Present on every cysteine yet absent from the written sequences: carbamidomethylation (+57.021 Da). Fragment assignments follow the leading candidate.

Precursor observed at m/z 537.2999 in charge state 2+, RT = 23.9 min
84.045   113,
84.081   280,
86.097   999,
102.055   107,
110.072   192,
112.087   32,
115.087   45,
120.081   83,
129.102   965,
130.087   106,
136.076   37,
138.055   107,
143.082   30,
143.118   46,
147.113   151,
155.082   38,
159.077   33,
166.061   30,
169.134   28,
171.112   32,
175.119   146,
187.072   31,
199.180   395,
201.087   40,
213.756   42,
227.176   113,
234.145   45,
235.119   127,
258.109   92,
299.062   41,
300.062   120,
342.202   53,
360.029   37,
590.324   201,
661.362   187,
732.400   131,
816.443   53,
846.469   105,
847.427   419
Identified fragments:
86.097  immonium L/I
112.087  immonium R-NH3
115.087  AA-CO internal
143.082  AA internal
159.077  GT internal
175.119  y1+
187.072  DA internal
199.180  a2+
227.176  b2+
258.109  DAA internal
342.202  b3+
590.324  y6+
661.362  y7+
732.400  y8+
847.427  y9+
Top candidate: LLDAAGGTTVR, 0.99
PTMs: none
Formula: C45H80N14O16
Calculated mass: 1072.5877 Da
Mass error: -2.3 ppm
Intensity explained: 50%
Cleavages seen: 5 of 10
Order taken from the database: G6-V10

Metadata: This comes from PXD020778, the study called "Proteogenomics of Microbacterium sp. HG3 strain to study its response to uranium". The sample originates from Microbacterium sp. Experimental condition: strain: HG3. Proteins were digested with trypsin. Instrument of acquisition: Q Exactive HF.